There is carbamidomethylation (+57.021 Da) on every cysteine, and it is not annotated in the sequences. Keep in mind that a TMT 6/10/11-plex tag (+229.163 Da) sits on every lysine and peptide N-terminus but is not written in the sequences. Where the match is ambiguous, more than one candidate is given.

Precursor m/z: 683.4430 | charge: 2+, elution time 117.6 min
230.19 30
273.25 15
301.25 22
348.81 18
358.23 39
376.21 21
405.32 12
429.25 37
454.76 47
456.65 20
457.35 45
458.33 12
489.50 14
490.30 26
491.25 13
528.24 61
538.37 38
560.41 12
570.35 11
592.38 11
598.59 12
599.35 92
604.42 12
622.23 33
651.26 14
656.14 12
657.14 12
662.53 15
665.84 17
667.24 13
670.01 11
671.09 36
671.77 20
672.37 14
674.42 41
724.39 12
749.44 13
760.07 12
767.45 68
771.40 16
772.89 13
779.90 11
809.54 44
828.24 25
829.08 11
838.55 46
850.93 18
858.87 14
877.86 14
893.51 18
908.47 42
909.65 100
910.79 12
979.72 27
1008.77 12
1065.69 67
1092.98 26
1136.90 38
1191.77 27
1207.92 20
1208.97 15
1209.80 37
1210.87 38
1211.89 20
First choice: AGVAAPLVGLLR
How sure: very high
Formula: C60[13C]4H113N16[15N]O15
Calculated mass: 1364.8707 Da
Precursor mass error: +0.6 ppm
Intensity explained: 47%
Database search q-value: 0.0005
Labelled peaks:
273.25 → a1
301.25 → b1
358.23 → b2
429.25 → a3
457.35 → b3
458.33 → y4
528.24 → b4
599.35 → b5
674.42 → prec-H2O^2+
767.45 → y7
809.54 → b7
838.55 → y8
908.47 → b8
909.65 → y9
910.79 → y9 13C
1008.77 → y10
1065.69 → y11
1191.77 → b11

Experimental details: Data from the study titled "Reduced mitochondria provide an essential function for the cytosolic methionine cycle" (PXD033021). The specimen is from Paratrimastix pyriformis. The sample: material: cells; tmt channels: differential centrifugation subcellular fractions (LOPIT). Proteolytic enzyme: trypsin. Tandem mass spectra were obtained on Orbitrap Fusion by means of CID fragmentation. Expect fragment mass errors of up to 0.5 m/z.